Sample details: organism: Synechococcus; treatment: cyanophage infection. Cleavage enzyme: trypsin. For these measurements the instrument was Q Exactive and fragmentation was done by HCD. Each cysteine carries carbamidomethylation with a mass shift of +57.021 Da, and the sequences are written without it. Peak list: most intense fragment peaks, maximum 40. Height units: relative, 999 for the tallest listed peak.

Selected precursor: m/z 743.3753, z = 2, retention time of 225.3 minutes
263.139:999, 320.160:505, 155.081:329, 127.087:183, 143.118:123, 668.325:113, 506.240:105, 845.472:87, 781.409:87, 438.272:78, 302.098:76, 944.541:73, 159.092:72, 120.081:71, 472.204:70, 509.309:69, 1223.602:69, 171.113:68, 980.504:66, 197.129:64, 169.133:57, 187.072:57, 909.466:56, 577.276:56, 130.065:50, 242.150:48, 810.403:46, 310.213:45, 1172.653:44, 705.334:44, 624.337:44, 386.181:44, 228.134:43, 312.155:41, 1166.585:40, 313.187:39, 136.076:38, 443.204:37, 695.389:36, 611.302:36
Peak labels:
263.139: y2 +PF
320.160: y3 +G
506.240: y4 +W
577.276: y5 +A
705.334: y6 +Q
171.113: b2 +GI
228.134: b3 +G
472.204: b5 +ED
668.325: b7 +PV
781.409: b8 +L
909.466: b9 +Q
980.504: b10 +A
1166.585: b11 +W
1223.602: b12 +G
143.118: a2
127.087: internal GP-28
155.081: internal GP
169.133: internal PV-28
187.072: internal GE
197.129: internal PV
242.150: internal LQ
302.098: internal GED
310.213: internal PVL
312.155: internal DPV
313.187: internal LQA
386.181: internal QAW
438.272: internal PVLQ
443.204: internal QAWG
509.309: internal PVLQA
695.389: internal PVLQAW
120.081: immonium F
159.092: immonium W
Proposed peptide: GIGEDPVLQAWGPF (prob. 99%)
Modified residues: none
Molecular formula: C70H100N16O20
Matched intensity: 90%
Bonds covered: 9 of 13
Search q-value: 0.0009
Neutral mass: 1484.736 Da